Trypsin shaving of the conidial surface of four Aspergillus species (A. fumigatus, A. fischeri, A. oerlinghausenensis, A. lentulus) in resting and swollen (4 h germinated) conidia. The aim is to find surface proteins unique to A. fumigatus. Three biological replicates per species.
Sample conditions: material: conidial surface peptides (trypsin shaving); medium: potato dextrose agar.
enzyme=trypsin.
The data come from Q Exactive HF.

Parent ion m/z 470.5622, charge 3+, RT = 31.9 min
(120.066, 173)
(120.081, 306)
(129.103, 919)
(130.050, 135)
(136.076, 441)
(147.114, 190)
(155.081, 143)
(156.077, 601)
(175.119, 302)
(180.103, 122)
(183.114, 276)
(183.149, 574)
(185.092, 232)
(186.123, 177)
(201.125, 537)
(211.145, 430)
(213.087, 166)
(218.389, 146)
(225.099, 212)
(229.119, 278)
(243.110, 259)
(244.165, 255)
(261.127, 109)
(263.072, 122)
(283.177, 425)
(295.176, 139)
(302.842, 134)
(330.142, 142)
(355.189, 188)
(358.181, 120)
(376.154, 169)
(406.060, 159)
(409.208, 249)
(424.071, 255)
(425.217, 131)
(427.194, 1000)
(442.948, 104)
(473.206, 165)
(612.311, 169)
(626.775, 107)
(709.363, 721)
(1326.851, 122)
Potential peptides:
- IDPLM(ox)DPGKPSSH, 0.99
Modifications: oxidation on M5
Calculated monoisotopic mass: 1408.6657 Da
Intensity explained: 43%
Cleavages seen: 7 of 12
Cleavage: one end was not made by the enzyme
Stretches of unproven order: I1-D2, P3-D6, G8-K9
Annotated peaks:
(120.066, 173) none
(120.081, 306) none
(129.103, 919) none
(130.050, 135) none
(136.076, 441) none
(147.114, 190) none
(155.081, 143) none
(156.077, 601) y1
(175.119, 302) none
(180.103, 122) none
(183.114, 276) none
(183.149, 574) none
(185.092, 232) none
(186.123, 177) none
(201.125, 537) a2
(211.145, 430) none
(213.087, 166) none
(218.389, 146) none
(225.099, 212) y2-H2O
(229.119, 278) b2
(243.110, 259) y2
(244.165, 255) none
(261.127, 109) none
(263.072, 122) none
(283.177, 425) PGK internal
(295.176, 139) none
(302.842, 134) none
(330.142, 142) y3
(355.189, 188) y7++
(358.181, 120) PLM(ox) internal
(376.154, 169) LM(ox)D internal
(406.060, 159) none
(409.208, 249) none
(424.071, 255) none
(425.217, 131) none
(427.194, 1000) y4
(442.948, 104) none
(473.206, 165) DPLM(ox) internal
(612.311, 169) y6
(626.775, 107) none
(709.363, 721) y7
(1326.851, 122) none